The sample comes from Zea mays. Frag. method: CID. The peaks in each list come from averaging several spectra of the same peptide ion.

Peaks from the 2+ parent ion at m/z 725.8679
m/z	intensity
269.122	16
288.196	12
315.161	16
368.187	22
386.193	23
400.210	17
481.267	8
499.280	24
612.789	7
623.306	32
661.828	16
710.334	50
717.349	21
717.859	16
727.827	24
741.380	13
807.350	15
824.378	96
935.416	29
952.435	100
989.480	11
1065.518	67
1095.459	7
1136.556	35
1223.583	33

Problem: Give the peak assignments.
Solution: y(2) 288.20, y(5) 623.31, y(6) 710.33, y(7) 824.38, y(8) 952.44, y(9) 1065.52, y(10) 1136.56, y(11) 1223.58, y(12) 2+ 661.83, b(4) 315.16, b(6) 499.28, b(8) 741.38, y(7)-NH3 807.35, y(8)-NH3 935.42, b(5)-H2O 368.19, b(6)-H2O 481.27, precursor-NH3 2+ 717.35, int SALQ 400.21, precursor-NH3 2+ 13C 717.86

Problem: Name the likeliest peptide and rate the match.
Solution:
#1 GAVSALQNSGYDLR - 99%

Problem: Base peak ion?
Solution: It is y(8) at m/z 952.435: the last 8 residues (QNSGYDLR), charge 1+.

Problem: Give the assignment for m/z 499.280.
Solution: m/z 499.280, ion b(6), the first 6 residues (GAVSAL), charge 1+.

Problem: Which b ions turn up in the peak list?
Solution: b4, b6 and b8.